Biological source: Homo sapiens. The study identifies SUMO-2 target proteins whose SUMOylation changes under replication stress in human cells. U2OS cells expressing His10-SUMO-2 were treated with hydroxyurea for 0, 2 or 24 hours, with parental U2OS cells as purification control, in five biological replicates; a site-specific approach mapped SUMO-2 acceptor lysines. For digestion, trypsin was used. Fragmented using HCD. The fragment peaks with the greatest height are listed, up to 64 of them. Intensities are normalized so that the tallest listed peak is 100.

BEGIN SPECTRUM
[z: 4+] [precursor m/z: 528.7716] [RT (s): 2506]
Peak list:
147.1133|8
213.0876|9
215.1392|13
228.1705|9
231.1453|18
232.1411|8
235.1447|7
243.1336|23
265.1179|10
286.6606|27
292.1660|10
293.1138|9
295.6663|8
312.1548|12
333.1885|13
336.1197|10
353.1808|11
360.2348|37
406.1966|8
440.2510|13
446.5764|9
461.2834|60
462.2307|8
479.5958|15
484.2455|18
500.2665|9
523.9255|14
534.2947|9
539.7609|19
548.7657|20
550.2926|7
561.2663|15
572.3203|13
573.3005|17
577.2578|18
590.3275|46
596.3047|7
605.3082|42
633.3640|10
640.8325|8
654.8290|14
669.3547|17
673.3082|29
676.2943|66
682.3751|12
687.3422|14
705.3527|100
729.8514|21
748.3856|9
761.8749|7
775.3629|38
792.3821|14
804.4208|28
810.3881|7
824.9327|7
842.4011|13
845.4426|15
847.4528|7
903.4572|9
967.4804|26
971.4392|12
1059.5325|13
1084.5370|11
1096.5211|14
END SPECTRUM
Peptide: DGYKPDVKIEYVDETGRK, probability 99%
Elemental formula: C93H146N24O32
Calculated monoisotopic mass: 2111.0535 Da
Error: +1.8 ppm
Matched intensity: 79%
Protein: U4/U6.U5 tri-snRNP-associated protein 1 (SART1, O43290)
Species: Homo sapiens
Labelled peaks:
705.3527  y(6)
676.2943  b(6)
461.2834  y(4)
590.3275  y(5)
605.3082  y(10)++
775.3629  b(7)
360.2348  y(3)
804.4208  y(7)
286.6606  y(5)-H2O++
967.4804  y(8)
243.1336  IE internal
548.7657  y(9)++
539.7609  y(9)-H2O++
484.2455  y(8)++
231.1453  y(4)++
669.3547  y(11)++
573.3005  b(10)++
479.5958  y(12)+++
561.2663  b(5)
687.3422  y(6)-H2O
654.8290  b(11)++
1096.5211  y(9)
215.1392  IE-CO internal
440.2510  KPDV internal
572.3203  y(5)-H2O
312.1548  PDV internal
682.3751  PDVKIE internal
353.1808  y(6)++
336.1197  b(3)
265.1179  EY-CO internal
292.1660  YK internal
534.2947  KIEY internal
500.2665  b(9)-NH3++
213.0876  PD internal
446.5764  y(11)+++
228.1705  VK internal
903.4572  b(8)
293.1138  EY internal
147.1133  y(1)
295.6663  y(5)++
406.1966  IEY internal
550.2926  y(14)+++
761.8749  b(13)++
596.3047  y(10)-H2O++
824.9327  y(14)++